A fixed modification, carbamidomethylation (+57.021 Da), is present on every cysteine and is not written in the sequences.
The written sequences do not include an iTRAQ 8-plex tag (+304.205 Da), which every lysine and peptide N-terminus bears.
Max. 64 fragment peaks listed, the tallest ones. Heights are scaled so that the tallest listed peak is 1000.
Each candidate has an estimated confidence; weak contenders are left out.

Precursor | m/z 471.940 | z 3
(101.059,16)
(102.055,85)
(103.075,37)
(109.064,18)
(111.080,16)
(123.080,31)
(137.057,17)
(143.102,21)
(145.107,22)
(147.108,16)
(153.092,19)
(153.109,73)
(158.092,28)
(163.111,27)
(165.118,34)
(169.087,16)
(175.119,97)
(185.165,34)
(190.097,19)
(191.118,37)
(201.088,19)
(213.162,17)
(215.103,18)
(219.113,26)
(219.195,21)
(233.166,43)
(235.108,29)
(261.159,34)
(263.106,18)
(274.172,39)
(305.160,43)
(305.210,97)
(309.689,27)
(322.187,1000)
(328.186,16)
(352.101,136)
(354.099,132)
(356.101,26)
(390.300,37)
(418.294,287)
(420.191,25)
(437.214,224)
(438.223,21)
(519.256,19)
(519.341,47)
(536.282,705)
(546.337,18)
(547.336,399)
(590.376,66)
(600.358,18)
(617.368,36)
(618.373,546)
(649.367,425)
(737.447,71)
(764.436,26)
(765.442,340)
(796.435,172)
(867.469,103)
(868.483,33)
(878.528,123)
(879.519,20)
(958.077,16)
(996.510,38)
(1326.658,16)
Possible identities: {"IEAFLVDFR": "firm"}
Mods: only the fixed ones | Theoretical neutral mass: 1412.7971 Da | Explained intensity: 83% | Bond coverage: 8 of 8 | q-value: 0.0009 | Species: Phaeodactylum tricornutum | Neutral mass: 1412.798 Da
Matched peaks: imm. E 102.055, y1-NH3 158.092, y1 175.119, internal EA 201.088, internal VD 215.103, y3(2+) 219.113, internal FL-CO 233.166, internal FL 261.159, y2-NH3 305.160, whole tag 305.210, y2 322.187, internal LVD 328.186, a1 390.300, b1 418.294, y3-NH3 420.191, y3 437.214, y4-NH3 519.256, a2 519.341, y4 536.282, b2 547.336, a3 590.376, b3-H2O 600.358, b3 618.373, y5 649.367, a4 737.447, b4 765.442, y6 796.435, y7 867.469, b5 878.528, y8 996.510

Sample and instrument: The origin of the sample is Phaeodactylum tricornutum. The peptides come from proteins digested with trypsin. Run on LTQ Orbitrap Velos.